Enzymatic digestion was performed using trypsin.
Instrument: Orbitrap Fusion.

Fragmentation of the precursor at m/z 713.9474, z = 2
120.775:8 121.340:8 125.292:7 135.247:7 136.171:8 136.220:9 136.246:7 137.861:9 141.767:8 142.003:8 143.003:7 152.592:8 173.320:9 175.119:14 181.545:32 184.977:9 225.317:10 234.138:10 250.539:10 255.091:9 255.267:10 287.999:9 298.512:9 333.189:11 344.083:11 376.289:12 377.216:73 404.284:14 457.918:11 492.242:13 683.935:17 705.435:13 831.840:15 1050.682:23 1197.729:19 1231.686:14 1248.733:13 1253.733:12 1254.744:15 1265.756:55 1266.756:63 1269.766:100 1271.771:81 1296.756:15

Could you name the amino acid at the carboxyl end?
Arginine (R)

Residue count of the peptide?
7 amino acid residues.

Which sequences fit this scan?
[TMTpro]-VVK[TMTpro]DTTR
Estimated confidence: 95%

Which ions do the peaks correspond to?
175.119 is y1; 376.289 is a1; 377.216 is y3; 404.284 is b1; 492.242 is y4; 705.435 is prec-NH3++; 1050.682 is b4

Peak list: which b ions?
b1 and b4.

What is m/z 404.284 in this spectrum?
m/z 404.284 is identified as b1, representing the first residue (V), charge 1+.

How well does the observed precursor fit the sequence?
Error in ppm: +0.1 (calculated m/z 713.9473).